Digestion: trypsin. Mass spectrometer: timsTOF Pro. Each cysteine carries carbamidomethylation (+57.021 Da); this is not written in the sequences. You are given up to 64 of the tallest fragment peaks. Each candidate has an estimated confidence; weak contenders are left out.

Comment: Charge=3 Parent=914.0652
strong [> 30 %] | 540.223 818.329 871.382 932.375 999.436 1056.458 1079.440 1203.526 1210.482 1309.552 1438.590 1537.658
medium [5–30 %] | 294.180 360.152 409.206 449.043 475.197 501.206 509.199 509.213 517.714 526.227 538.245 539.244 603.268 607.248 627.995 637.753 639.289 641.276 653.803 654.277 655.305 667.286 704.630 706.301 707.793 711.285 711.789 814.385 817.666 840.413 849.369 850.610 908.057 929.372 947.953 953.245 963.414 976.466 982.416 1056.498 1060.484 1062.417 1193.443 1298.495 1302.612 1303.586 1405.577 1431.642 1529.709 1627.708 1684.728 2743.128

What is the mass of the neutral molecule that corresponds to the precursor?
It is 2739.174 Da, since (m/z − 1.00728) × 3 gives that value.

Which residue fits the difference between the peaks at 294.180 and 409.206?
Subtraction gives 115.026, which matches the residue mass of aspartate (D) (115.027).

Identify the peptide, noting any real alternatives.
VM[+15.9949]NNDLDNFMVEVFGQGFEEDFK
Probability: 99%
Could also be: none

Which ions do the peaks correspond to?
b9 1079.440, y7 871.382, y9 1056.458, b11 1309.552, b10 1210.482, y10 1203.526, b13 1537.658, b12 1438.590, b8 932.375, y8 999.436, b7 818.329, b9-NH3 1062.417, y8-NH3 982.416, y12 1431.642, y5 667.286, b14 1684.728, b4 475.197, y4 538.245, y2 294.180, y3 409.206, p-H2O+++ 908.057

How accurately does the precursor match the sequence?
Computed m/z 914.0684, giving -3.5 ppm error.